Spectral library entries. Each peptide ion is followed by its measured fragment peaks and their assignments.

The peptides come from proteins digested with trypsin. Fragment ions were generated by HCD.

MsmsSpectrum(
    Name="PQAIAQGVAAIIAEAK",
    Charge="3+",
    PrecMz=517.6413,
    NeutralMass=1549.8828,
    peaks=[(101.071,36,"immonium Q"),(102.055,35,"immonium E"),(104.053,24),(110.071,28),(115.087,33,"int AA-CO"),(120.081,100),(129.102,60,"y1-H2O"),(130.086,13,"y1-NH3"),(136.076,56),(143.082,17,"int AA"),(143.118,45,"int VA-CO"),(147.113,30,"y1"),(157.097,12,"int GV"),(157.134,40,"int AI-CO"),(158.093,13),(171.113,43,"int VA"),(173.129,30),(175.119,34),(185.129,29,"int AI"),(185.165,12),(199.181,21,"int II-CO"),(200.103,16,"int QA"),(201.124,18,"y2-NH3"),(218.150,64,"y2"),(226.118,27,"b2"),(227.176,17,"int II"),(227.276,70),(228.135,15,"int GVA"),(242.150,12,"int VAA"),(254.150,12),(256.166,30,"int AIA"),(297.156,58,"b3"),(305.171,26),(314.171,17,"int IAE"),(323.621,12),(329.183,20,"y3-H2O"),(333.683,34),(347.193,21,"y3"),(368.192,15),(369.221,12),(369.249,13,"int AAII"),(382.244,15,"a4"),(383.216,12),(402.247,14),(410.240,58,"b4"),(418.229,67,"y4"),(451.740,12),(465.208,19),(481.277,47,"b5"),(498.300,25),(531.314,84,"y5"),(553.273,12),(609.331,13,"b6"),(644.399,58,"y6"),(649.332,17,"b7-NH3"),(666.357,75,"b7"),(715.435,61,"y7"),(738.464,16),(786.473,95,"y8"),(825.492,35),(834.401,12),(836.465,17,"b9"),(938.578,16),(1009.613,28)]
)
Reliability: good, 90%